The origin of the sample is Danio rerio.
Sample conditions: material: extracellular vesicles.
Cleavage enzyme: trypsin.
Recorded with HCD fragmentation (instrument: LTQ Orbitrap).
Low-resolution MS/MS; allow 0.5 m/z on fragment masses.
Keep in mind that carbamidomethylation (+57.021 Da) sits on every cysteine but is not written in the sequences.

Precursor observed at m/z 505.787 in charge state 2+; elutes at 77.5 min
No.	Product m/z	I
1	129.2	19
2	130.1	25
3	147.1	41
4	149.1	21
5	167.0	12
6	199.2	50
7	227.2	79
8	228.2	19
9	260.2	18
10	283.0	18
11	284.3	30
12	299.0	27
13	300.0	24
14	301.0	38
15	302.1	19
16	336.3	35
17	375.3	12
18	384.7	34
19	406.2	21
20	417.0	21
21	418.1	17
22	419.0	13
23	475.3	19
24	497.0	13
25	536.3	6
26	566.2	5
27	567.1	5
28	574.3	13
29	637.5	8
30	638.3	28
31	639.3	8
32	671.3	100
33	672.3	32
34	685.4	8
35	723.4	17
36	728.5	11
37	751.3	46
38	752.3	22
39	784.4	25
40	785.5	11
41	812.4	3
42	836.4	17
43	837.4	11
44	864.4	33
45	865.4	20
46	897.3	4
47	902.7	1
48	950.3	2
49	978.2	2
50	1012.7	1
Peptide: (+42.01)-RFEYLLK
How sure: 70%
Observed mass: 1009.559 Da
Interpreted peaks: 147.1 = y1 | 260.2 = y2 | 536.3 = y4 | 812.4 = y6 | 199.2 = b1 | 475.3 = b3 | 638.3 = b4 | 751.3 = b5 | 864.4 = b6 | 130.1 = y1-NH3 | 723.4 = a5 | 497.0 = parent-H2O^2 | 639.3 = b4 iso1 | 752.3 = b5 iso1 | 865.4 = b6 iso1